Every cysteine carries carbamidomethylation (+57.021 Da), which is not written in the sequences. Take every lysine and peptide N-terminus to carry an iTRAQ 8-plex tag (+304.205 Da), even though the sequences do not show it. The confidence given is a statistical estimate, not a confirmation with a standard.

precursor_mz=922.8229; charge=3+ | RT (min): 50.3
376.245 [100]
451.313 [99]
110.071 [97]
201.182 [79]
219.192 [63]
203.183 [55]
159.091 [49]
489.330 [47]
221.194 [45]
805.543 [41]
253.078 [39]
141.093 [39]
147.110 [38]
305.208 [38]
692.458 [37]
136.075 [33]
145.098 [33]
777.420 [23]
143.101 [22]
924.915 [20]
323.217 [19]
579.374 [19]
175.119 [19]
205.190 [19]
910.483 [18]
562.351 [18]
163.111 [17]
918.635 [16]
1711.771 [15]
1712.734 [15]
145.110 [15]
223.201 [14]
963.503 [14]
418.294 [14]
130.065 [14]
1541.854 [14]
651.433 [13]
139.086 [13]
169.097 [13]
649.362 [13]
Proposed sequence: AICQWGFDDEANHLLLQK (prob. 0.99)
Elemental formula: C110[13C]14H192N32[15N]2O35S; Precursor mass error: +1.7 ppm; Intensity explained: 46%; Bond coverage: 11 of 17; Source protein: T-complex protein 1 subunit epsilon (C7M84_020923, A0A3R7P4W6); Protein positions: 300-317; Peptide ends: one end was not made by the enzyme; Residues the ladder does not order: G6-N12
Fragment ions: 451.313 (y1 +K), 579.374 (y2 +Q), 692.458 (y3 +L), 805.543 (y4 +L), 918.635 (y5 +L), 376.245 (b1 +A), 489.330 (b2 +I), 649.362 (b3 +C), 777.420 (b4 +Q), 963.503 (b5 +W), 1711.771 (b12), 924.915 (b13²⁺ +H), 562.351 (y2-NH3), 110.071 (immonium H), 159.091 (immonium W)

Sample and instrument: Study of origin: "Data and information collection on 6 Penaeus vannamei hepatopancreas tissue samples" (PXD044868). Organism: Penaeus vannamei. The sample: material: hepatopancreas; treatment: white spot syndrome virus infection; time: 12 h post infection. Protein cleavage by trypsin. Instrument used: Q Exactive HF.